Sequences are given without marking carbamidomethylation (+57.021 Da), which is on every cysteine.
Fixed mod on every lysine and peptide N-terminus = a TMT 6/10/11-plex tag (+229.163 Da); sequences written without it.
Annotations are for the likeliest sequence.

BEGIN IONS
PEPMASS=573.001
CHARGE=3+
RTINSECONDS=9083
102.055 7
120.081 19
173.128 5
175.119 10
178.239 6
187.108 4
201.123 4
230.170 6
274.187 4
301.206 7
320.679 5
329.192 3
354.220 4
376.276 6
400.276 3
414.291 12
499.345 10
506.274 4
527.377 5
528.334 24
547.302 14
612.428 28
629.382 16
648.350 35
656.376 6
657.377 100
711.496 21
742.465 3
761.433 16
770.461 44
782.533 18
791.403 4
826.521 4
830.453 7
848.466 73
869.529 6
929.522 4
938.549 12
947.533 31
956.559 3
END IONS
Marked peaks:
175.119	y1 +R
274.187	y2 +V
547.302	y4 +CL
648.350	y5 +T
761.433	y6 +L
848.466	y7 +S
947.533	y8 +V
301.206	b1 +A
414.291	b2 +L
528.334	b3 +N
657.377	b4 +E
770.461	b5 +L
869.529	b6 +V
956.559	b7 +S
830.453	y7-H2O
929.522	y8-H2O
938.549	b7-H2O
629.382	a4
742.465	a5
173.128	int. SL-CO
187.108	int. VS
201.123	int. SL
102.055	imm. E
230.170	tag ion
Sequence: ALNELVSLTCLVR - confident, 99%
Monoisotopic mass: 1715.9807 Da; Share of listed intensity explained: 75%; Backbone bonds with an ion: 11 of 12; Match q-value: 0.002; Termini: one end was not made by the enzyme; Residues the ladder does not order: C10-L11

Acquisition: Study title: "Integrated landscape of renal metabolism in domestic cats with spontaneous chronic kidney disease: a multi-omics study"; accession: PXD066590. Sampled organism(s): Felis catus. Conditions of this sample: material: kidney medulla. The enzyme used for digestion was trypsin. Instrument: Orbitrap Fusion Lumos.